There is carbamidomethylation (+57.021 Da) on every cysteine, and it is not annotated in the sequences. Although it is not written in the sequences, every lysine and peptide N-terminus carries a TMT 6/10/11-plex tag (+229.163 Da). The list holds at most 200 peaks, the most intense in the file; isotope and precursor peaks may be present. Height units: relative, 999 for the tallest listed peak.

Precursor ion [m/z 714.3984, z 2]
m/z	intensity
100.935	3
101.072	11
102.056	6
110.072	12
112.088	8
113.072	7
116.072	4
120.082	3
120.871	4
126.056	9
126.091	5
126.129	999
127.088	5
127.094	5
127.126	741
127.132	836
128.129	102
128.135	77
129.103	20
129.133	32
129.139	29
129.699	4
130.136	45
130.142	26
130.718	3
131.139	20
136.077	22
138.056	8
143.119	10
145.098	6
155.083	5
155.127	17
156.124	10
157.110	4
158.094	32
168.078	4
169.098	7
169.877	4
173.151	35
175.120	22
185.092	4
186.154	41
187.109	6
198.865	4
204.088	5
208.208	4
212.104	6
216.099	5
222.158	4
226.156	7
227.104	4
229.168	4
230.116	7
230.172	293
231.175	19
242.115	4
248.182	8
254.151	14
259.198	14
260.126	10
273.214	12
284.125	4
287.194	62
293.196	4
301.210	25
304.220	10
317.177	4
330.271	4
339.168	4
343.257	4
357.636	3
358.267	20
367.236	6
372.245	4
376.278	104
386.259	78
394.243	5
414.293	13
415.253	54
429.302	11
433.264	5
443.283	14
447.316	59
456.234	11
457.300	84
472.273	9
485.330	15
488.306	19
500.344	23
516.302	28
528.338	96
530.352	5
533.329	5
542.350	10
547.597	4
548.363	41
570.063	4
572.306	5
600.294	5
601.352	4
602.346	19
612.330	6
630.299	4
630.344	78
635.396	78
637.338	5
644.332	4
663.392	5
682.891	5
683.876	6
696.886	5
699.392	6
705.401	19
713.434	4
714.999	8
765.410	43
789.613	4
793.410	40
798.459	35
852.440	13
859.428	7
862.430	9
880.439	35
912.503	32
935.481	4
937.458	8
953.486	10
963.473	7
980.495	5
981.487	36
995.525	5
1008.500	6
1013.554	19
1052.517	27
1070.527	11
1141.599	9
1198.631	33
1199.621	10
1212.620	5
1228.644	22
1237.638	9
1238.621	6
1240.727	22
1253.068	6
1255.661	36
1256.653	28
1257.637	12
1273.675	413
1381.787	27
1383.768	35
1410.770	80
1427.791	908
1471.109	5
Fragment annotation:
- 376.28: y1 +K
- 447.32: y2 +A
- 548.36: y3 +T
- 635.40: y4 +S
- 798.46: y5 +Y
- 912.50: y6 +N
- 1013.55: y7 +T
- 1141.60: y8 +Q
- 287.19: b1 +G
- 415.25: b2 +Q
- 516.30: b3 +T
- 630.34: b4 +N
- 793.41: b5 +Y
- 880.44: b6 +S
- 981.49: b7 +T
- 1052.52: b8 +A
- 358.27: y1-H2O
- 429.30: y2-H2O
- 530.35: y3-H2O
- 612.33: b4-H2O
- 862.43: b6-H2O
- 963.47: b7-H2O
- 259.20: a1
- 488.31: a3
- 602.35: a4
- 765.41: a5
- 852.44: a6
- 705.40: p-H2O++
- 1427.79: p
- 242.12: int STA-H2O
- 260.13: int STA
- 101.07: imm(Q)
- 136.08: imm(Y)
- 230.17: intact tag
- 126.13: reporter ion
- 127.13: reporter ion
- 127.13: reporter ion
- 128.13: reporter ion
- 128.14: reporter ion
- 129.13: reporter ion
- 129.14: reporter ion
- 130.14: reporter ion
- 130.14: reporter ion
- 131.14: reporter ion
- 231.18: intact tag 13C
Best candidate: GQTNYSTAK [secure, 99%]
Mods: only the fixed ones
Error: +0.0 ppm
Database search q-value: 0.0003
Source protein: Acetoacetyl-CoA reductase (phaB, P14697)
Specificity: one end was not made by the enzyme
Order taken from the database: none

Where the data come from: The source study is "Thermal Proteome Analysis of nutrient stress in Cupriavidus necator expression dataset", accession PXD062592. Sample source (organism): Cupriavidus necator H16. Enzyme used for proteolysis: trypsin. Instrument: Q Exactive. These are deconvoluted peaks, so an ion of higher charge, the precursor included, can appear at its 1+ m/z.